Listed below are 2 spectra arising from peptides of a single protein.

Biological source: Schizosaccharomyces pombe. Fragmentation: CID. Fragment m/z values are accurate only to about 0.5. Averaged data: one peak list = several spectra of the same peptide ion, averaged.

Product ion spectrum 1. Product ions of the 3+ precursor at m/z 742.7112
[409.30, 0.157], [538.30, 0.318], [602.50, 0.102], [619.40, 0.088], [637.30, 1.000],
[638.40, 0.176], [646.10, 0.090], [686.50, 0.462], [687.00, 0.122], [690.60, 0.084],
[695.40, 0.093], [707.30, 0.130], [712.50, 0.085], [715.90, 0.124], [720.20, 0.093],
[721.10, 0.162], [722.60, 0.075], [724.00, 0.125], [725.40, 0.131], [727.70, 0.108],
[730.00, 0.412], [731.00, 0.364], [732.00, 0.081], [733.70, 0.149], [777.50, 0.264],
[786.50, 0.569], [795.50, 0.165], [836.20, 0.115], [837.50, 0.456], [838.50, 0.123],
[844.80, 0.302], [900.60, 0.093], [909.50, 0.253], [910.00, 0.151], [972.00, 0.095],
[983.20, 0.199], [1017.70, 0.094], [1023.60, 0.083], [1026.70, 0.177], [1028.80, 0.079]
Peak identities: 409.30 (y3 +FSR); 538.30 (y4 +E); 637.30 (y5 +V); 837.50 (y7 +SI); 1023.60 (y9 +SV); 972.00 (y17^2); 1028.80 (y18^2 +I); 602.50 (b11^2); 646.10 (b12^2 +S); 695.40 (b13^2 +V); 795.50 (b15^2 +SI); 844.80 (b16^2 +V); 909.50 (b17^2 +E); 983.20 (b18^2 +F); 1026.70 (b19^2 +S); 619.40 (y5-18); 730.00 (b14-18^2); 786.50 (b15-18^2); 836.20 (b16-18^2); 900.60 (b17-18^2); 1017.70 (b19-18^2); 686.50 (b13-18^2 or y18^3); 638.40 (y5 M+1); 838.50 (y7 M+1)
Putative peptide: VAIVDFGHSNYSVSIVEFSR
Estimated confidence: 99%

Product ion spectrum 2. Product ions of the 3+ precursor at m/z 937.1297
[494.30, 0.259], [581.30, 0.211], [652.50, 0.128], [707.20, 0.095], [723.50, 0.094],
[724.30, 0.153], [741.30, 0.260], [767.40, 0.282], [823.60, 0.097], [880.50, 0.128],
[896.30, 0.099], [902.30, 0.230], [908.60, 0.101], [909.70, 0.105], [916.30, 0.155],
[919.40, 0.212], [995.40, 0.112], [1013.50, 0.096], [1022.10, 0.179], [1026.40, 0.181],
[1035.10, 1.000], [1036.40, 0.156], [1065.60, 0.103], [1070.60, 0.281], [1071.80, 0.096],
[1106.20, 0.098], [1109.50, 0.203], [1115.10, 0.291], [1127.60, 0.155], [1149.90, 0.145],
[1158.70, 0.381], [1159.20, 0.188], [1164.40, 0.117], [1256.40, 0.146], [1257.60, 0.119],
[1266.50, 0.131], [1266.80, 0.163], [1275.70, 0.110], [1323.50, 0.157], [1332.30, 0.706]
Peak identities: 494.30 (y4); 581.30 (y5 +S); 767.40 (y7 +DA); 880.50 (y8 +I); 995.40 (y9 +D); 1109.50 (y10 +N); 823.60 (y14^2); 1035.10 (y18^2); 1127.60 (y20^2 +NA); 741.30 (b8); 1065.60 (b11 +PLN); 1022.10 (b19^2); 1115.10 (b21^2 +DA); 1158.70 (b22^2 +S); 1275.70 (b24^2 +SF); 1332.30 (b25^2 +I); 724.30 (b8-17); 1106.20 (b21-18^2); 1266.80 (b24-18^2); 1070.60 (y19^2 or b20-18^2)
Putative peptide: VLSANANAPLNVEM[+15.9949]IM[+15.9949]NDIDASSFIK
Estimated confidence: 99%

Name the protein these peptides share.
Heat shock protein homolog pss1 (pss1, O59838).

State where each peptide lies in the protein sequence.
VAIVDFGHSNYSVSIVEFSR (201-220), VLSANANAPLNVEMIMNDIDASSFIK (279-304).

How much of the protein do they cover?
Of the 720 residues in the protein, the peptides cover 46, or 6%.